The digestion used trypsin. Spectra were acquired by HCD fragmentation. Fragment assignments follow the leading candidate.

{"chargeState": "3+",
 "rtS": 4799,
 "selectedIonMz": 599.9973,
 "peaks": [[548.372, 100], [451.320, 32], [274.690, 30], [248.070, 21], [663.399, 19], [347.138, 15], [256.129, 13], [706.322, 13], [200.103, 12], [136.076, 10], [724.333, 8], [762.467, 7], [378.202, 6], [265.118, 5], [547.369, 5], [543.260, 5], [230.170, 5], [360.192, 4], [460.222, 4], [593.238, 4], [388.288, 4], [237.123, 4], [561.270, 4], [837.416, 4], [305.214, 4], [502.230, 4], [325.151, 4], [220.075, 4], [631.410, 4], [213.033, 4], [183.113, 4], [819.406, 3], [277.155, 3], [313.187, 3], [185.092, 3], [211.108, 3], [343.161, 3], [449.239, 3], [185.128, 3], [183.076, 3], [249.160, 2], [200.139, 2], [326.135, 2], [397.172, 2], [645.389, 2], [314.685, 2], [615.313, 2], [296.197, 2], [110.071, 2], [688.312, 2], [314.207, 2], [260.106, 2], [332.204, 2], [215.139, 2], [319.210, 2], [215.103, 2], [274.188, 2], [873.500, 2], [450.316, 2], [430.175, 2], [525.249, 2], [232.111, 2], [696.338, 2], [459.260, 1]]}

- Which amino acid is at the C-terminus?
  Lysine (K).

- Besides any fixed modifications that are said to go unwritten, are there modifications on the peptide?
  Yes (carbamidomethylation on C2 and a TMTpro tag on K13).

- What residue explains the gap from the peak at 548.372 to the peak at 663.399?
  Difference 115.027, in line with aspartate (D) (residue mass 115.027).

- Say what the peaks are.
  - y1, 451.320
- y2, 548.372
- y2^2+, 274.690
- y3, 663.399
- y3^2+, 332.204
- y4, 762.467
- b2, 248.070
- b3, 347.138
- b4, 460.222
- b5, 561.270
- b6, 724.333
- b7, 837.416
- y3-H2O, 645.389
- y5-NH3, 873.500
- b5-H2O, 543.260
- b6-H2O, 706.322
- b7-H2O, 819.406
- a2, 220.075
- a6, 696.338
- internal LA, 185.128
- internal AQ, 200.103
- internal VD, 215.103
- internal IT, 215.139
- internal C(cam)V-CO, 232.111
- internal TY-CO, 237.123
- internal YL-CO, 249.160
- internal C(cam)V, 260.106
- internal TY, 265.118
- internal YL, 277.155
- internal VIT-H2O, 296.197
- internal LAQ, 313.187
- internal VIT, 314.207
- internal QVD, 343.161
- internal ITY-H2O, 360.192
- internal ITY, 378.202
- internal TYLA, 449.239
- immonium Y, 136.076
- tag ion, 305.214

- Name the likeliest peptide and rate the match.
  SC(cam)VITYLAQVDPK(tmtpro) [almost certain]

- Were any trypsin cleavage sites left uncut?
  No site was missed.

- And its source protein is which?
  START domain-containing protein 10 (Stard10, Q9JMD3, Mus musculus), residues 180 to 192.